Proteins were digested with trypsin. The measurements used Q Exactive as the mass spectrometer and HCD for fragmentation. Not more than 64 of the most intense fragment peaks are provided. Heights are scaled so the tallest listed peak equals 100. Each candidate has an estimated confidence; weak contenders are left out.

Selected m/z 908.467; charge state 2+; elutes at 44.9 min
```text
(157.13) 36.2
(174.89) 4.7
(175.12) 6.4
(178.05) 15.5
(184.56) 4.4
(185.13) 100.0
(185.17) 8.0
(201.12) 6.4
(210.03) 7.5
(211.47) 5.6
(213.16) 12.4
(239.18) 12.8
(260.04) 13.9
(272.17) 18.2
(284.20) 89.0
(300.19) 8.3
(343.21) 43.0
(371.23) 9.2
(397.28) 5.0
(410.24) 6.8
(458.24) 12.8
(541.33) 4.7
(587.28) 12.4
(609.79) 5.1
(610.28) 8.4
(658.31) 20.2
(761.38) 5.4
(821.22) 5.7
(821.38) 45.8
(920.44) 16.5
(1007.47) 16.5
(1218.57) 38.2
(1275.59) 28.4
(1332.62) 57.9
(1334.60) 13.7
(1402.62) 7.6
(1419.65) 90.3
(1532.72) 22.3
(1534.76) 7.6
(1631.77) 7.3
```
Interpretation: AIVISGGPNSVYAEDAPR (99%)
Modified residues: none
Molecular formula: C79H126N22O27
Explained intensity: 85%
Backbone bonds with an ion: 15 of 17
Observed mass: 1814.919 Da
Order not shown by the fragments: A1-I2, P8-N9
Explained peaks:
```text
(157.13) 36.2 (a2)
(174.89) 4.7 (?)
(175.12) 6.4 (y1)
(178.05) 15.5 (?)
(184.56) 4.4 (?)
(185.13) 100.0 (b2)
(185.17) 8.0 (int. IV-CO)
(201.12) 6.4 (int. IS)
(210.03) 7.5 (?)
(211.47) 5.6 (?)
(213.16) 12.4 (int. IV)
(239.18) 12.8 (?)
(260.04) 13.9 (?)
(272.17) 18.2 (y2)
(284.20) 89.0 (b3)
(300.19) 8.3 (int. VIS)
(343.21) 43.0 (y3)
(371.23) 9.2 (?)
(397.28) 5.0 (b4)
(410.24) 6.8 (?)
(458.24) 12.8 (y4)
(541.33) 4.7 (b6)
(587.28) 12.4 (y5)
(609.79) 5.1 (y11 2+)
(610.28) 8.4 (?)
(658.31) 20.2 (y6)
(761.38) 5.4 (?)
(821.22) 5.7 (?)
(821.38) 45.8 (y7)
(920.44) 16.5 (y8)
(1007.47) 16.5 (y9)
(1218.57) 38.2 (y11)
(1275.59) 28.4 (y12)
(1332.62) 57.9 (y13)
(1334.60) 13.7 (?)
(1402.62) 7.6 (y14-NH3)
(1419.65) 90.3 (y14)
(1532.72) 22.3 (y15)
(1534.76) 7.6 (?)
(1631.77) 7.3 (?)
```